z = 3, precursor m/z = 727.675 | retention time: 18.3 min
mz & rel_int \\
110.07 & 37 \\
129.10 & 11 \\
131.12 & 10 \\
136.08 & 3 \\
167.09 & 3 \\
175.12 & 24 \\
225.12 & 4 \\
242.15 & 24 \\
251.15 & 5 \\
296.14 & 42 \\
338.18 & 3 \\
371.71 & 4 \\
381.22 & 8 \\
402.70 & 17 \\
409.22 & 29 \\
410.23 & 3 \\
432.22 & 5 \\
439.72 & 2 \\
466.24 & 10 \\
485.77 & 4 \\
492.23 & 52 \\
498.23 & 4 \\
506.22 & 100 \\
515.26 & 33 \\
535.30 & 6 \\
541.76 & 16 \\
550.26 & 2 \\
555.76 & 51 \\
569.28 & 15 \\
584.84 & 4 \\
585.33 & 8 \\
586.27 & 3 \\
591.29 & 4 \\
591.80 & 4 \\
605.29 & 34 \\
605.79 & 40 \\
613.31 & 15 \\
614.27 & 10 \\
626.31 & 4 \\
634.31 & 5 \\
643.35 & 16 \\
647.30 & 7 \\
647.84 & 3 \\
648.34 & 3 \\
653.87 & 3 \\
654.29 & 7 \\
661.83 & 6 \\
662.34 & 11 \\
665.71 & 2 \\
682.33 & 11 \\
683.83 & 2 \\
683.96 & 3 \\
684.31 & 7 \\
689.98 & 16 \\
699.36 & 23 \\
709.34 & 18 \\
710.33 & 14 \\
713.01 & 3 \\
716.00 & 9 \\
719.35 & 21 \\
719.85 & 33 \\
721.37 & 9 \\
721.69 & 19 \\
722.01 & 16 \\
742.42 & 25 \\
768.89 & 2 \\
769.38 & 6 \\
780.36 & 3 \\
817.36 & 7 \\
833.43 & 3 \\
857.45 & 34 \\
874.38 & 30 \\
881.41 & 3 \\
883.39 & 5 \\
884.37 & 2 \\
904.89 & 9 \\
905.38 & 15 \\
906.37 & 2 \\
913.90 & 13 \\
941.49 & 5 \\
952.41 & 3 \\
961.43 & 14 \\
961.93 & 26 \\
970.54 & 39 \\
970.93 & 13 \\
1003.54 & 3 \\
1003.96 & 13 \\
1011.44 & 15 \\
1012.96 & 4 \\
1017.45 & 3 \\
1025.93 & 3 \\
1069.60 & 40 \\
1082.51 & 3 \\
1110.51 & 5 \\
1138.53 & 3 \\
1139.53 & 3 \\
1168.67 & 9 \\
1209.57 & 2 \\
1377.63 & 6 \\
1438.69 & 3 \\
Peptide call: LQIGCGNERGSFDEQTRDR [0.90]
Elemental formula: C87H141N31O33S; Calculated mass: 2180.0029 Da; Bonds covered: 7 of 18; Protein: FtsX-like permease family protein (Amuc_0334, B2UMW7); Species: Akkermansia muciniphila; Precursor neutral mass: 2180.003 Da; Residues whose order the peaks leave open: G4-E8, R9-D13, Q15-D18
Peak identities: 175.12: y1, 225.12: b2-NH3, 242.15: b2, 338.18: y5^2, 402.70: y6^2, 647.30: y17^3, 683.83: y11^2, 689.98: y18^3, 904.89: y16-H2O^2, 905.38: y16-NH3^2, 913.90: y16^2, 961.43: y17-H2O^2, 961.93: y17-NH3^2, 1003.96: b18^2, 1377.63: b13

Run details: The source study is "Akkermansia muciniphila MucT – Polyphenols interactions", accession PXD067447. The sample under study is from Akkermansia muciniphila ATCC BAA-835. Recorded for this sample: strain: MucT (ATCC BAA-835); material: cells; medium: basal medium; treatment: vehicle control; time: 21 h. Protease for the digest: trypsin. Spectra were acquired by HCD fragmentation; the instrument was Orbitrap Exploris 480.